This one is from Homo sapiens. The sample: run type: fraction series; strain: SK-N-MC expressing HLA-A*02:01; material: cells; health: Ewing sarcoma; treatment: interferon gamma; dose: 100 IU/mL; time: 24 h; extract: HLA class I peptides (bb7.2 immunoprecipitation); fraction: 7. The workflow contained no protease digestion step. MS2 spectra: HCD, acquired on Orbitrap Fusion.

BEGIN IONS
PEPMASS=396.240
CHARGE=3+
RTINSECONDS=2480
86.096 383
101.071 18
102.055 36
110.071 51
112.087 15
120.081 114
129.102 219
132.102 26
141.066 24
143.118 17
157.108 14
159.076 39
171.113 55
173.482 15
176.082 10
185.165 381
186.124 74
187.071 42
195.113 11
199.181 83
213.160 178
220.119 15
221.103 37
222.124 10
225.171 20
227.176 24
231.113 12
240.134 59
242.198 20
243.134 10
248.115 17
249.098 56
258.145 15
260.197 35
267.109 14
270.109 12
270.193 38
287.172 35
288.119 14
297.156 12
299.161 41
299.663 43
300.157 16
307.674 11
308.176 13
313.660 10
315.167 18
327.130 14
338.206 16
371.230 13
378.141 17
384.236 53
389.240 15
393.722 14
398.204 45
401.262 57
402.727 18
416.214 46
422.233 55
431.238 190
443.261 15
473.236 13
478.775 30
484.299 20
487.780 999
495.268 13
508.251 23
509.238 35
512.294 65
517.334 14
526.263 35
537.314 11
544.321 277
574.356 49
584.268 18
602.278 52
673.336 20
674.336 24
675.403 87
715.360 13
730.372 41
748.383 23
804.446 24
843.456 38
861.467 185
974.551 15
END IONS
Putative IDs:
- VLLGETGKEKL - 0.99
Chemical formula: C53H95N13O17 | Theoretical neutral mass: 1185.6969 Da | From protein: Small ribosomal subunit protein uS17 (RPS11, P62280) | Protein positions: 23-33 | Organism: Homo sapiens | Neutral mass: 1185.698 Da | Residues whose order the peaks leave open: none
Peak annotations: immonium L/I (86.096) | immonium E (102.055) | y1 (132.102) | internal TG-18 (141.066) | internal LG-28 (143.118) | internal TG (159.076) | internal LG (171.113) | a2 (185.165) | internal GK (186.124) | internal GE (187.071) | internal LL-28 (199.181) | b2 (213.160) | internal LL (227.176) | internal KE-18 (240.134) | internal KE (258.145) | y2 (260.197) | internal GET-18 (270.109) | internal TGK (287.172) | internal GET (288.119) | internal GKE-18 (297.156) | internal LGE (300.157) | internal GKE (315.167) | y6^2 (338.206) | y3-18 (371.230) | y3 (389.240) | y7-18^2 (393.722) | y7^2 (402.727) | internal ETGK (416.214) | y8-18^2 (422.233) | y8^2 (431.238) | internal GKEK (443.261) | y9-18^2 (478.775) | y9^2 (487.780) | y4 (517.334) | y10^2 (544.321) | y5 (574.356) | y6 (675.403) | y7 (804.446) | y8-18 (843.456) | y8 (861.467) | y9 (974.551)
Probably mixed in: RLNQFQHEL/3 at m/z 395.54, with b2 (270.193) | b3 (384.236) | y3 (398.204) | b4 (512.294) | y4 (526.263)